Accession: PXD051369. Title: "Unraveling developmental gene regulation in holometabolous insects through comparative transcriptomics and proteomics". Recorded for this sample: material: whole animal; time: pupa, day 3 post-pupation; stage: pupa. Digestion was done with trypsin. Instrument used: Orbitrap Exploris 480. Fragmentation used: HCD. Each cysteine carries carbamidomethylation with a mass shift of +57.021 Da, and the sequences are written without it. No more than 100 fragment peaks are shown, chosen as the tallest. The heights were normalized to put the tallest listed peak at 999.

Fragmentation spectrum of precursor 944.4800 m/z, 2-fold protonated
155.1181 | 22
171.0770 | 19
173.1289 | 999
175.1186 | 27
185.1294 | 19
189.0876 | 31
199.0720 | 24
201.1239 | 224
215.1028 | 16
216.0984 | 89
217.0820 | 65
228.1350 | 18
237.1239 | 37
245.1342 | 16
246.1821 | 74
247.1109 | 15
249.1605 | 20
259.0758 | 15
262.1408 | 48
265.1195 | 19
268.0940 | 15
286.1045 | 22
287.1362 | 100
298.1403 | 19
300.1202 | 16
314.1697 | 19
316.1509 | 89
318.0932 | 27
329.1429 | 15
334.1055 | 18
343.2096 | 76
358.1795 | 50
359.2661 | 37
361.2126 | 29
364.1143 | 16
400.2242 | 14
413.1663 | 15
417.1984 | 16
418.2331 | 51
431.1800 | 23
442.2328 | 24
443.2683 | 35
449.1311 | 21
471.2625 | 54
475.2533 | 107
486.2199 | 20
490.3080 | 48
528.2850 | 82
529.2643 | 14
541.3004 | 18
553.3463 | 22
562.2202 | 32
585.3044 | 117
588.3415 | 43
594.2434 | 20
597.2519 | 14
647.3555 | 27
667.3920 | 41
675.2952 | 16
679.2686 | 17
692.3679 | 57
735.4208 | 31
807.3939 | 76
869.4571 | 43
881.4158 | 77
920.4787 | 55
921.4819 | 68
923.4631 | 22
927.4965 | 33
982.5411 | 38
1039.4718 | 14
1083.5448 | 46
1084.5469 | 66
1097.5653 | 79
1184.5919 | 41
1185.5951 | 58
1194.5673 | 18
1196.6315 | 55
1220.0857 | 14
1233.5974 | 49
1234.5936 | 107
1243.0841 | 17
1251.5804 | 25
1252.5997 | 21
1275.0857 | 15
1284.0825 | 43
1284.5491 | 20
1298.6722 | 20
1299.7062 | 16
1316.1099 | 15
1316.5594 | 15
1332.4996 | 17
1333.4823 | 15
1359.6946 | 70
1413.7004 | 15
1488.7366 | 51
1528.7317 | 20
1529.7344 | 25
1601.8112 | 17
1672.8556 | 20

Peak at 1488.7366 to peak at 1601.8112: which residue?
Peak-to-peak difference 113.0746; matches leucine or isoleucine (L/I), residue mass 113.0841.

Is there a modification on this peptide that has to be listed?
No, there is none to report.

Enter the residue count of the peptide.
17 residues in total.

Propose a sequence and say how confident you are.
SQALEYVDLSDNPIPAR (confidence 0.99)

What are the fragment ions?
175.1186 y_1, 199.0720 b_2-NH3, 216.0984 b_2, 287.1362 b_3, 343.2096 y_3, 400.2242 b_4, 529.2643 b_5, 553.3463 y_5, 667.3920 y_6, 675.2952 b_6-NH3, 869.4571 y_8, 982.5411 y_9, 1097.5653 y_10, 1196.6315 y_11, 1359.6946 y_12, 1488.7366 y_13, 1528.7317 b_14-NH3, 1529.7344 b_14-NH3 isotope, 1601.8112 y_14, 1672.8556 y_15